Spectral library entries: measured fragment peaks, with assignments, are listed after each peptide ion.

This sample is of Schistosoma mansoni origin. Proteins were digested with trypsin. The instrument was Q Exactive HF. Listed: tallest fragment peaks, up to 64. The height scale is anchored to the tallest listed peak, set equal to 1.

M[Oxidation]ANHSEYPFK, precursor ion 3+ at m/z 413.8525
86.096,0.180
87.055,0.051 <Imm-N>
88.040,0.030
99.055,0.034
102.055,0.067 <Imm-E>
110.071,0.300 <Imm-H>
120.081,0.468 <Imm-F>
127.086,0.030
129.102,0.485 <y_1-H2O>
130.086,0.419 <y_1-NH3>
136.075,1.000 <Imm-Y>
147.112,0.438 <y_1>
175.119,0.169
189.087,0.064 <SE-CO internal>
189.597,0.089
191.084,0.029 <a_2>
199.150,0.061
203.595,0.061
217.081,0.031 <SE internal>
217.133,0.313 <PF-CO internal>
219.148,0.140
230.077,0.037
235.082,0.032
245.128,0.188 <PF internal>
247.110,0.038
261.123,0.036 <YP internal>
263.139,0.077
269.124,0.067 <b_3-CH4SO>
276.170,0.044 <y_2-H2O>
288.203,0.034
294.180,0.284 <y_2>
305.135,0.043
311.632,0.101
388.174,0.030
389.157,0.039
391.233,0.656 <y_3>
406.182,0.148 <b_4-CH4SO>
448.157,0.036
453.209,0.043
470.181,0.036 <b_4>
484.323,0.345
531.196,0.046
549.205,0.050
554.296,0.253 <y_4>
559.188,0.031
564.241,0.067
576.216,0.038
577.199,0.035
581.266,0.267
587.221,0.052
593.306,0.044
594.225,0.046
604.247,0.111
605.229,0.094
622.256,0.145 <b_6-CH4SO>
665.325,0.037 <y_5-H2O>
686.255,0.091 <b_6>
712.267,0.083
714.376,0.036
724.361,0.051
767.308,0.074
768.294,0.120
770.371,0.157 <y_6>
785.319,0.424 <b_7-CH4SO>
Confidence: confident

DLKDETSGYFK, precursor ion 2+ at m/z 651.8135
101.107,0.021 <Imm-K>
120.081,0.174 <Imm-F>
129.102,1.000 <y_1-H2O>
130.086,0.189 <y_1-NH3>
136.075,0.106 <Imm-Y>
147.113,0.363 <y_1>
169.132,0.027
175.118,0.026
184.107,0.018
201.123,0.328 <a_2>
226.117,0.015
228.170,0.030
229.117,0.018 <b_2>
233.131,0.061
242.186,0.030 <LK internal>
246.181,0.269
258.144,0.016
276.169,0.026 <y_2-H2O>
294.180,0.190 <y_2>
303.387,0.014
307.073,0.022
339.202,0.020 <b_3-H2O>
345.249,0.014
359.029,0.016
365.216,0.022
378.146,0.090
401.270,0.016
401.362,0.022
401.415,0.014
401.480,0.016
406.142,0.408
415.147,0.014
436.049,0.014
454.227,0.017 <b_4-H2O>
457.241,0.035 <y_3>
472.166,0.015
472.240,0.058 <b_4>
486.291,0.065
487.248,0.028
490.177,0.016
514.264,0.063 <y_4>
537.758,0.033 <y_9++>
549.088,0.014
556.105,0.015
559.319,0.014
601.296,0.103 <y_5>
654.375,0.032
684.328,0.025 <b_6-H2O>
686.456,0.021
702.343,0.142
730.330,0.017
781.334,0.061
813.377,0.074 <y_7-H2O>
831.389,0.156 <y_7>
846.378,0.019 <b_8>
873.476,0.021
910.381,0.037
915.394,0.019
928.401,0.109 <y_8-H2O>
946.412,0.938 <y_8>
978.541,0.020
991.432,0.023 <b_9-H2O>
1010.446,0.023
1074.504,0.190 <y_9>
Confidence: confident

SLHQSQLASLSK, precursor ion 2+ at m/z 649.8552
101.071,0.020 <Imm-Q>
110.072,0.289 <Imm-H>
129.102,0.256 <y_1-H2O>
130.086,0.062 <y_1-NH3>
147.113,0.075 <y_1>
155.092,0.022
173.128,0.065 <a_2>
175.119,0.049
184.108,0.072
195.112,0.047
199.432,0.022
201.123,0.021 <b_2>
212.139,0.172
216.133,0.021 <y_2-H2O>
232.140,0.021
234.144,0.143 <y_2>
244.166,0.058
258.127,0.023
266.124,0.079
268.129,0.018
276.137,0.157
286.140,0.019
320.171,0.096 <b_3-H2O>
323.171,0.028
338.182,0.099 <b_3>
341.182,0.065
355.209,0.022
387.169,0.028
403.432,0.030
405.179,0.115
434.261,0.054 <y_4>
440.248,0.028
466.240,0.019 <b_4>
504.247,0.026
505.298,0.085 <y_5>
508.287,0.058
549.799,0.044 <y_10++>
553.271,0.030 <b_5>
595.318,0.241
618.382,0.054 <y_6>
681.331,0.029 <b_6>
724.362,0.230
729.421,0.018
734.353,0.022
752.369,0.021
794.413,0.034 <b_7>
795.398,0.730
833.471,0.225 <y_8>
845.419,0.018
865.452,0.069 <b_8>
879.383,0.033
894.467,1.000
934.474,0.034 <b_9-H2O>
943.527,0.018 <y_9-H2O>
944.506,0.072 <y_9-NH3>
952.480,0.066 <b_9>
961.527,0.147 <y_9>
962.542,0.020
1005.500,0.102
1023.509,0.966
1081.919,0.021
1098.587,0.041 <y_10>
1151.603,0.029
1161.591,0.027
Confidence: confident

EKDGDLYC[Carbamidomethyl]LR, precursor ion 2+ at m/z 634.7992
88.967,0.048
99.738,0.037
101.071,0.065
110.072,0.049
112.600,0.075
120.081,0.047
128.112,0.045
128.117,0.033
128.369,0.037
129.102,0.999
130.086,0.063
136.075,0.177 <Imm-Y>
147.113,0.092
158.092,0.046 <y_1-NH3>
167.444,0.040
175.119,0.301 <y_1>
198.294,0.323
198.304,0.070
200.139,0.036
222.123,0.093
229.118,0.043 <DL internal>
240.134,0.287 <b_2-H2O>
244.166,0.106
262.151,0.050
303.364,0.040
333.584,0.044
355.160,0.052 <b_3-H2O>
392.984,0.057
397.279,0.051
448.234,0.085 <y_3>
486.543,0.054
575.278,0.194
582.163,0.101
611.297,0.290 <y_4>
688.355,0.103
724.379,0.513 <y_5>
817.405,0.081
896.428,0.496 <y_7>
1011.456,1.000 <y_8>
1039.326,0.098
1082.670,0.094
1247.585,0.094
Confidence: confident